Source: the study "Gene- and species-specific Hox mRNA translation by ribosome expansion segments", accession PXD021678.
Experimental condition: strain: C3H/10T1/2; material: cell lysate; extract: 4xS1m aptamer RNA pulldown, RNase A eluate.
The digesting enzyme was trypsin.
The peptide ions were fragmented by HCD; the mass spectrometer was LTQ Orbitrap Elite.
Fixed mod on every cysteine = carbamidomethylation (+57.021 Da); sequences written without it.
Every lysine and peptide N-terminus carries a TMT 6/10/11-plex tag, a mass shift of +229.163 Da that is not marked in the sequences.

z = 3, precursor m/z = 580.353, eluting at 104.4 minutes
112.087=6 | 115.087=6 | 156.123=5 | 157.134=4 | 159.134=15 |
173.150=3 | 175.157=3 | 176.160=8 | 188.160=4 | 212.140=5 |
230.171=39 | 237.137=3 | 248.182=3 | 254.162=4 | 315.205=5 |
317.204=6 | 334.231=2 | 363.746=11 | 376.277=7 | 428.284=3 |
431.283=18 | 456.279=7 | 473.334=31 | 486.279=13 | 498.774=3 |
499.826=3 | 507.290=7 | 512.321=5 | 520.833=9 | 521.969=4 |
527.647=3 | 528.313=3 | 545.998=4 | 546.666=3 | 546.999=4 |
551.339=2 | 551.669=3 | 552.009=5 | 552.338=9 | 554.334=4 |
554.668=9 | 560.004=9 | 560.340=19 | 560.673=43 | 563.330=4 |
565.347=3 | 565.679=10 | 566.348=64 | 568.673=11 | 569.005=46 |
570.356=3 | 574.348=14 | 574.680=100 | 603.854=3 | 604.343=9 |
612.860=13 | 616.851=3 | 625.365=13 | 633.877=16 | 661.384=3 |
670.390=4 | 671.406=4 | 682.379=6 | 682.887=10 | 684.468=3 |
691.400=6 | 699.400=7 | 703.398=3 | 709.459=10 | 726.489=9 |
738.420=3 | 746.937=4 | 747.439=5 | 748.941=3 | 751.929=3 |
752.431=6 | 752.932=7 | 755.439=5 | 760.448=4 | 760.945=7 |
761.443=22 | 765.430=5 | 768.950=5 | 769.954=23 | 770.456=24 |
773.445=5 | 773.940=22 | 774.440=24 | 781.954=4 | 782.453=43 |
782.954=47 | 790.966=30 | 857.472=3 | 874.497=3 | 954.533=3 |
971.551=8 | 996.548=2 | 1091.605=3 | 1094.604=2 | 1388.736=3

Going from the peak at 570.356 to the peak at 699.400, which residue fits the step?
The spacing of 129.044 matches glutamate (E), whose residue mass is 129.043.

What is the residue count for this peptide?
Number of residues: 11.

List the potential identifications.
SRPETGRPRPK - confident

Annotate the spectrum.
m/z 112.087: R-NH3 immonium
m/z 230.171: whole tag
m/z 317.204: b1
m/z 363.746: y4++
m/z 376.277: y1
m/z 456.279: b2-NH3
m/z 473.334: y2
m/z 498.774: b7-NH3++
m/z 507.290: b7++
m/z 512.321: y7-NH3++
m/z 520.833: y7++
m/z 570.356: b3
m/z 574.348: p-H2O+++
m/z 574.680: p-NH3+++
m/z 625.365: y9-NH3++
m/z 671.406: a4
m/z 699.400: b4
m/z 709.459: y4-NH3
m/z 726.489: y4
m/z 857.472: b6
m/z 996.548: b7-NH3

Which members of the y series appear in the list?
y1, y2, y4 and y7.

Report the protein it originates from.
Small ribosomal subunit protein eS10 (Rps10, P63325), residues 97 to 107 (not unique: other genes encoding it, 1).

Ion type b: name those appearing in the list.
b1, b3, b4, b6 and b7.